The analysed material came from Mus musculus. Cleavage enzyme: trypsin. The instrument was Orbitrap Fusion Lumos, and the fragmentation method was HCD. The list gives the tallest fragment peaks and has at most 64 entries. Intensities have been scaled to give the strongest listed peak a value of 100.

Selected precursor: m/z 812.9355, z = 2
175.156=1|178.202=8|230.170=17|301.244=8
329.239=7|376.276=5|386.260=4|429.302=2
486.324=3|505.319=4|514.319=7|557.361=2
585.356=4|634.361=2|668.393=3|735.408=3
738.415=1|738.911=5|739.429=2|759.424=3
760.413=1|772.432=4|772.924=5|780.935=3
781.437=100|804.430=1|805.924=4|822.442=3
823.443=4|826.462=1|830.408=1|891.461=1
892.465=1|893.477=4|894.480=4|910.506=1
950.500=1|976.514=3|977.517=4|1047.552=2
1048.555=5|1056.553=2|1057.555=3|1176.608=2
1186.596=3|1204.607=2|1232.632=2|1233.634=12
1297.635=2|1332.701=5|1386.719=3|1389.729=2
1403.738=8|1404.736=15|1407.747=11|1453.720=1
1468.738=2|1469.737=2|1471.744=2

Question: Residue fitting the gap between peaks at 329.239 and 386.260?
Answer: The distance between the peaks is 57.021, which fits the residue mass of glycine (G), 57.021.

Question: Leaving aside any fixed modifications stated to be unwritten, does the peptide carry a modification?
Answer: Yes, it bears a TMT 6/10/11-plex tag on the N-terminus, oxidation on M5 and a TMT 6/10/11-plex tag on K11.

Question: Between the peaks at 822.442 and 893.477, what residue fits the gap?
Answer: The gap amounts to 71.035; the matching residue is alanine (A) at residue mass 71.037.

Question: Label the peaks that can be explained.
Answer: 376.276 is y1, 505.319 is y2, 634.361 is y3, 735.408 is y4, 822.442 is y5, 893.477 is y6, 329.239 is b1, 386.260 is b2, 514.319 is b3, 585.356 is b4, 976.514 is y7-CH4SO, 1047.552 is y8-CH4SO, 1232.632 is y10-CH4SO, 668.393 is b5-CH4SO, 739.429 is b6-CH4SO, 826.462 is b7-CH4SO, 1056.553 is b9-CH4SO, 301.244 is a1, 486.324 is a3, 557.361 is a4, 780.935 is precursor-CH4SO^2+, 230.170 is whole tag, 823.443 is y5 isotope

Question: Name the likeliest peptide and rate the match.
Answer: [TMT6plex]-VGQAM[Oxidation]ASTEEK[TMT6plex]
Conf.: 99%

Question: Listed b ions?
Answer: b1, b2, b3 and b4.

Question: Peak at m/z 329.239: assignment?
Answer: The ion b1 gives the peak at m/z 329.239; it corresponds to the first residue (V), charge 1+.

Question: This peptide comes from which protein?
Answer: Dolichyl-diphosphooligosaccharide--protein glycosyltransferase subunit STT3A (Stt3a, P46978), residues 555 to 565.